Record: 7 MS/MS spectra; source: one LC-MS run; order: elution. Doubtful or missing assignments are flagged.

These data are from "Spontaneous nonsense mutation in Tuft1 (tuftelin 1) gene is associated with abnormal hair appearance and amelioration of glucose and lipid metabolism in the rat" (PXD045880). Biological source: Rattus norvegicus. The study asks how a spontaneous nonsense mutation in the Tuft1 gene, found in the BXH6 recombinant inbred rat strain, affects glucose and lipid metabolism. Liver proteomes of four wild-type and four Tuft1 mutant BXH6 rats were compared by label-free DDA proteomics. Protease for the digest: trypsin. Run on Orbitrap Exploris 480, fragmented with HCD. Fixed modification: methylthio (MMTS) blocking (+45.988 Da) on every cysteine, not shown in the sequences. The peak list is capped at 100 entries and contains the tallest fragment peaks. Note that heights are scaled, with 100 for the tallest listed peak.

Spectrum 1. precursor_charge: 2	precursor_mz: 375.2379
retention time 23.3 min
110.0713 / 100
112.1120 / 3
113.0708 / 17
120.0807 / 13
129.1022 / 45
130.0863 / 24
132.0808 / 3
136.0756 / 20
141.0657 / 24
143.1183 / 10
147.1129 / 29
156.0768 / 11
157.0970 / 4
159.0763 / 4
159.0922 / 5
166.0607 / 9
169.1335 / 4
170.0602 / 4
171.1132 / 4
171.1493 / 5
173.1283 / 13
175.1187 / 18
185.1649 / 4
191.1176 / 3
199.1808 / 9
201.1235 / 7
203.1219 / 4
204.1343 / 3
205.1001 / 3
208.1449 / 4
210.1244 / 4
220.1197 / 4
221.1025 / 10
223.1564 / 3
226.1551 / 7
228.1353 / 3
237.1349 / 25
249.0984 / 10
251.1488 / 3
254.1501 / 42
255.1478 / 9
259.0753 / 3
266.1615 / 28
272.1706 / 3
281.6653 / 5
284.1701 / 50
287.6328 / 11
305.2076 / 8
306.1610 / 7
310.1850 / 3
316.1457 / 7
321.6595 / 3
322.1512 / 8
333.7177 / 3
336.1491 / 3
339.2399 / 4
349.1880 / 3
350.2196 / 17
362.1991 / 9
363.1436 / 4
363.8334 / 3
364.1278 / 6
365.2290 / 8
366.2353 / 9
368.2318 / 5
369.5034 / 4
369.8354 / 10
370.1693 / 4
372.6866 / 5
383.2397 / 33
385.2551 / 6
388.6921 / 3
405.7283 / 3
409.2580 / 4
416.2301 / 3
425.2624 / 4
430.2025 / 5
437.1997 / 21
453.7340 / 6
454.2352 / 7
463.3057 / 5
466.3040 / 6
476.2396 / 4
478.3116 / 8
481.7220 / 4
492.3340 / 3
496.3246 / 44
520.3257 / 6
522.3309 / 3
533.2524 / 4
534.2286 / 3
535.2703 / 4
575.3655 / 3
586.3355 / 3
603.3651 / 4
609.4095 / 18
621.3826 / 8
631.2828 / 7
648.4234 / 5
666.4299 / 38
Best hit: no confident match

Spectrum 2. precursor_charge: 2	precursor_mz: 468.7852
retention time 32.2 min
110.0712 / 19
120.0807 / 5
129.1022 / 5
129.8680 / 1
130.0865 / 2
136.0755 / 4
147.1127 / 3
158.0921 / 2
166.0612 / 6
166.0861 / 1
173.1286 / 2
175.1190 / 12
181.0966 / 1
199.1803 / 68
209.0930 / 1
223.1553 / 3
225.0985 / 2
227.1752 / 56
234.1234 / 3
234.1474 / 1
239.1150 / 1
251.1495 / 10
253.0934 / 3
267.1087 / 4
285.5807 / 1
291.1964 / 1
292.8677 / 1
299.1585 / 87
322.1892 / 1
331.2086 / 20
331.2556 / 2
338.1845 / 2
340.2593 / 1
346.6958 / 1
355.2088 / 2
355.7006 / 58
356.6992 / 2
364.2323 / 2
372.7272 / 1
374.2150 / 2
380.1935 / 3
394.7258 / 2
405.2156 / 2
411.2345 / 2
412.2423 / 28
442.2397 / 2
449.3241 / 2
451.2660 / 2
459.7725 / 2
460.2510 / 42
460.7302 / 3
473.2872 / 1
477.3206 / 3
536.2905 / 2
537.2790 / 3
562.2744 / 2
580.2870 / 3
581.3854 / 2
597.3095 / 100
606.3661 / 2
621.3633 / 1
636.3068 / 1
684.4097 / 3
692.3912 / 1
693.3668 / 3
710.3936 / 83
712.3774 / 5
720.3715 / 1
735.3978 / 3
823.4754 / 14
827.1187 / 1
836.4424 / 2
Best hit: LLLQFFR (0.70)
Peak assignments: immonium F (120.08), y1-NH3 (158.09), y1 (175.12), a2 (199.18), b2 (227.18), y4 2+ (299.16), y2 (322.19), b3 (340.26), y5 2+ (355.70), y6 2+ (412.24), p-H2O 2+ (459.77), y4-NH3 (580.29), y4 (597.31), y5-NH3 (693.37), y5 (710.39), y6 (823.48)

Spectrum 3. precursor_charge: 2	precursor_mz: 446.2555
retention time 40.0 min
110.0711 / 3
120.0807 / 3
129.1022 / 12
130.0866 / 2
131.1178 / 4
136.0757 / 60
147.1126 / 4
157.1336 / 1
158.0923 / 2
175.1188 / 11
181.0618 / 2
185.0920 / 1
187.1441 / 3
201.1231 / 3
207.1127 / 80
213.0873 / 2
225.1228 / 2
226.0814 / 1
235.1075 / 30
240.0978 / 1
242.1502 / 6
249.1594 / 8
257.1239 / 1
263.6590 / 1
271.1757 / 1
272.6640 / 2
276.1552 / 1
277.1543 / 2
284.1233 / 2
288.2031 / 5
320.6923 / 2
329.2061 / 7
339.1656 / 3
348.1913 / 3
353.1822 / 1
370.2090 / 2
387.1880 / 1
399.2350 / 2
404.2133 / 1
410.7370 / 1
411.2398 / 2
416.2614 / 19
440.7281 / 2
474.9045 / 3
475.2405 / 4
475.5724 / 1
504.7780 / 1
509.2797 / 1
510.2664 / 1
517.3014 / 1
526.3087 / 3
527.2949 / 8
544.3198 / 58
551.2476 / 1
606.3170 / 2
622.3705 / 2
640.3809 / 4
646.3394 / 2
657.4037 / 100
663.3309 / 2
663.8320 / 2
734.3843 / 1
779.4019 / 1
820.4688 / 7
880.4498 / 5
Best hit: AYLQQLR (0.95)
Monoisotopic mass: 890.4974 Da
Stretches of unproven order: none
Peak assignments: immonium Y (136.08), y1-NH3 (158.09), y1 (175.12), a2 (207.11), b2 (235.11), internal LQ (242.15), internal YL-CO (249.16), internal QQ (257.12), y2-NH3 (271.18), y4 2+ (272.66), internal YL (277.15), y2 (288.20), y5-NH3 2+ (320.69), y5 2+ (329.21), b3 (348.19), internal LQQ (370.21), y3-NH3 (399.24), y6 2+ (410.74), y3 (416.26), y4-H2O (526.31), y4-NH3 (527.29), y4 (544.32), y5-NH3 (640.38), y5 (657.40), y6 (820.47)

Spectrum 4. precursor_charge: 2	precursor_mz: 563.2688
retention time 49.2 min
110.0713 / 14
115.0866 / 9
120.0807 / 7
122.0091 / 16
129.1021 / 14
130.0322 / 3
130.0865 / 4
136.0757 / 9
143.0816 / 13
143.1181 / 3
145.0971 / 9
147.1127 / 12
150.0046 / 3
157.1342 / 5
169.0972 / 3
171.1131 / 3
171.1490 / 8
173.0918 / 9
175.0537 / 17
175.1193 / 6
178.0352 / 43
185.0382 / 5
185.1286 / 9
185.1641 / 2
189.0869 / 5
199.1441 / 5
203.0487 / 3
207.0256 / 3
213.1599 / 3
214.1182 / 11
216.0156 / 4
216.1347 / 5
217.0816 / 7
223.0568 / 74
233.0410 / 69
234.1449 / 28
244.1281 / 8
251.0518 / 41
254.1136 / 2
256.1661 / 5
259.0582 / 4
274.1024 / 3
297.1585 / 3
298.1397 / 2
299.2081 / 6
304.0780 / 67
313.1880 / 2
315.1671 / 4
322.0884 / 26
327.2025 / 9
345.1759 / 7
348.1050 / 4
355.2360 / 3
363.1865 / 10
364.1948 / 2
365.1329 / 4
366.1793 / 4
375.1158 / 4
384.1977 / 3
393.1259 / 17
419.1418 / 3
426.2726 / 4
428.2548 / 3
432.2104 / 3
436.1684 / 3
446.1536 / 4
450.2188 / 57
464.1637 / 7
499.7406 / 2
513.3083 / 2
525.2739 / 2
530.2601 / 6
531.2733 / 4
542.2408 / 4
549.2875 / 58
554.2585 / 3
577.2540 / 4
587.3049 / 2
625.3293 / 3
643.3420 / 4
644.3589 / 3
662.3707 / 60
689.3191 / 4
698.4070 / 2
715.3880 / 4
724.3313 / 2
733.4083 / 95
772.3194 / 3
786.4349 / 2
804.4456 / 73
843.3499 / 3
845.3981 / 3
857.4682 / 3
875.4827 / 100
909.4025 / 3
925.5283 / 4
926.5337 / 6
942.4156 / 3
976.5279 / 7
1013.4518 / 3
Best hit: no reliable match

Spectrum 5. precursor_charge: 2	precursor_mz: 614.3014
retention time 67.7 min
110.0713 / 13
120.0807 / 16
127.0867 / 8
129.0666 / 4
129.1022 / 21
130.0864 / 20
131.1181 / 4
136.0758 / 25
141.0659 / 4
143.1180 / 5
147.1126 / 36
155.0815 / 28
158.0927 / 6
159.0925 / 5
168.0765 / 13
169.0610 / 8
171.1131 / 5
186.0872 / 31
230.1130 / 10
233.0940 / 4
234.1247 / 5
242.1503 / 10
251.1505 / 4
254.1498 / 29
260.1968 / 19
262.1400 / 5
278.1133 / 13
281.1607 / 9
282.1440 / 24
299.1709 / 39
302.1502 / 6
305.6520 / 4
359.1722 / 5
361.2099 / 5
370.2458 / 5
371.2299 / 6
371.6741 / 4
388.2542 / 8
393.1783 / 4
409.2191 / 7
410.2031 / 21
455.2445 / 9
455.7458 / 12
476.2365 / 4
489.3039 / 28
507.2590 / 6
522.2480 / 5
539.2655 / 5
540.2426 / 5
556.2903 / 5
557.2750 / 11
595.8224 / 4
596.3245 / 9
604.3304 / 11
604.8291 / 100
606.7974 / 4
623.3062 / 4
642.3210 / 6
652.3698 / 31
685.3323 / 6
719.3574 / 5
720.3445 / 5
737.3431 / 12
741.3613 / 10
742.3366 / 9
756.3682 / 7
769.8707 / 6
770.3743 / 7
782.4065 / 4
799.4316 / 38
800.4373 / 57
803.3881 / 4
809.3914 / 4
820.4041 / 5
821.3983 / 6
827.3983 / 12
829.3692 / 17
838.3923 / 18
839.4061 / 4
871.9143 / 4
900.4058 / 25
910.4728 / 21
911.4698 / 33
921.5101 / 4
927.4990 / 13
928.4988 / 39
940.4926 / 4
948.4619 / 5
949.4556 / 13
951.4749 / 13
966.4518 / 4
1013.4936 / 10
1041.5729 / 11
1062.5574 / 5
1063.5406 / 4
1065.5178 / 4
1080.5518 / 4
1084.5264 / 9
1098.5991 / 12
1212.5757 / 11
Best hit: unidentified
Some peaks fit a peptide that may have been co-isolated: QGIQFYTQLK, 2+, precursor 613.33. Ions: y1 (147.11), b2 (186.09), y2 (260.20), b3 (299.17), y3 (388.25), y4 (489.30), y5 (652.37), y6 (799.43), y7 (927.50)

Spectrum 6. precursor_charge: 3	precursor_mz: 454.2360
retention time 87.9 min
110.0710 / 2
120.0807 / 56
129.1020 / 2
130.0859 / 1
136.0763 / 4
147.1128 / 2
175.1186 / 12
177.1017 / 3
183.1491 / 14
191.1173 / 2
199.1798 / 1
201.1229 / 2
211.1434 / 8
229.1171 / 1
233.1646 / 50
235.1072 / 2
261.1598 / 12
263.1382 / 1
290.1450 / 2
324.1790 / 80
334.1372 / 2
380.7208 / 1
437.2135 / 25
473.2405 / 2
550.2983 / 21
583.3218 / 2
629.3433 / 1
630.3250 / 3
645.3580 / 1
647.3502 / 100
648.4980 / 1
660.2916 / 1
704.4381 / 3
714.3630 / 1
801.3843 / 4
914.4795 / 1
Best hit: FADILSMADHLK (0.80)
Peak assignments: immonium H (110.07), immonium F (120.08), y1-H2O (129.10), y1-NH3 (130.09), y1 (147.11), a2 (191.12), internal LS (201.12), internal DI (229.12), b3 (334.14), internal ADHL (437.21), y5 (583.32), b6 (647.35), y6 (714.36), y7 (801.38), y8 (914.48)

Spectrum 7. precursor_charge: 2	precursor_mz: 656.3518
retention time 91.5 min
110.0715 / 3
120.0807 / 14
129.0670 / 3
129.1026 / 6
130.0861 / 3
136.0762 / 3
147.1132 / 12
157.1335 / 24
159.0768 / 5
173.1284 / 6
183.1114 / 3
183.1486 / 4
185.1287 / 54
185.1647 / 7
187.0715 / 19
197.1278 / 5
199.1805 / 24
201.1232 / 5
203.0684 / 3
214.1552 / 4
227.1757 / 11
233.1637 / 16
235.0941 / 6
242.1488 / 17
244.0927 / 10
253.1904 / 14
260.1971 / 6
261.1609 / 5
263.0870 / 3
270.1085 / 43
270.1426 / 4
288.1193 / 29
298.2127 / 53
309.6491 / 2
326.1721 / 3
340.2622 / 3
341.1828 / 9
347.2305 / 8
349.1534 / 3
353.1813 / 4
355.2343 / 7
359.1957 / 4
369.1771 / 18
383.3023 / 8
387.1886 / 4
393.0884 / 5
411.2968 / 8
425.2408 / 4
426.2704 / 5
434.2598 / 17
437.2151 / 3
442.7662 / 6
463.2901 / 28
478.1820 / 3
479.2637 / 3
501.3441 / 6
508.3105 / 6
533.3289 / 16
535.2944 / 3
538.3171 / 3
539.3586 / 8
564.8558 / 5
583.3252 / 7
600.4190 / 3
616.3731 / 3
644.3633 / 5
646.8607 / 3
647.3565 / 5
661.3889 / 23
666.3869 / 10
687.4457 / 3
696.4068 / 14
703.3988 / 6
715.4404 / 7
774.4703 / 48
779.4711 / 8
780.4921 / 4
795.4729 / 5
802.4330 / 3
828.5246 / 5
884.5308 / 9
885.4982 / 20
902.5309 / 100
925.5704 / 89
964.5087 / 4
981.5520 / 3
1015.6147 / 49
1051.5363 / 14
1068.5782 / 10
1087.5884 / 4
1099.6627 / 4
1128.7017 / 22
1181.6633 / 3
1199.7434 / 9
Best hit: LFSNFSGADLLK (0.65)
Peak assignments: immonium F (120.08), y1-H2O (129.10), y1-NH3 (130.09), y1 (147.11), a2 (233.16), y2 (260.20), b2 (261.16), y6 (616.37), y7 (703.40), y9 (964.51), y10 (1051.54)
Likely also present: LALIQLQVSSIK, 2+, precursor 656.92. Ions: b2 (185.13), b3 (298.21), y3 (347.23), b4 (411.30), y4 (434.26), y5 (533.33), b5 (539.36), y6 (661.39), y7 (774.47), y8 (902.53), y9 (1015.61), y10 (1128.70), y11 (1199.74)